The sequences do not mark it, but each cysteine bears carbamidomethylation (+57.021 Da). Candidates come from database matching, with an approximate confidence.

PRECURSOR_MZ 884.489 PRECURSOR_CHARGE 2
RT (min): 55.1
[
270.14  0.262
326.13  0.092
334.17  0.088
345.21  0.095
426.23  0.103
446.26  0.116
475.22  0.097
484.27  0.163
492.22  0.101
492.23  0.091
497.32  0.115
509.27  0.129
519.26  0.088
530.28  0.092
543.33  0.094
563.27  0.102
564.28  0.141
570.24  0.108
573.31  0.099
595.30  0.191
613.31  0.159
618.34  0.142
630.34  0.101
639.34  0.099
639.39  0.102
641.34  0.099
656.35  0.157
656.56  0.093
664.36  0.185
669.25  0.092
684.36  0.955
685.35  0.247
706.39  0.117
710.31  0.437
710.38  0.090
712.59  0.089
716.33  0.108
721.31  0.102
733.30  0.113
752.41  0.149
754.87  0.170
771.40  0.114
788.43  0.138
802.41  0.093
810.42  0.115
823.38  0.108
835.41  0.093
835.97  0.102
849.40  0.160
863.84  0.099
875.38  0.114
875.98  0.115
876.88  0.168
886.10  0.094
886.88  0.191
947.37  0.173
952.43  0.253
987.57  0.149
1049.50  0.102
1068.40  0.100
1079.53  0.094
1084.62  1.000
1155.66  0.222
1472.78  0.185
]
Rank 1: PVVSTEAPPIIFATPTK - 99%
Formula: C83H134N18O24; Bond coverage: 9 of 16; Observed mass: 1766.963 Da
Labelled peaks:
345.21 → y3
446.26 → y4
484.27 → b5
595.30 → b6-H2O
613.31 → b6
664.36 → y6
835.97 → y16++
875.98 → p-NH3++
987.57 → y9
1084.62 → y10
1155.66 → y11
1472.78 → y14

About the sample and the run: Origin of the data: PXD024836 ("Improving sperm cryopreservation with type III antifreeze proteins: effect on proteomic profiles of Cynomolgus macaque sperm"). Sample conditions: organism: Macaca fascicularis; material: sperm. Digestion protease: trypsin. Data acquired on timsTOF Pro.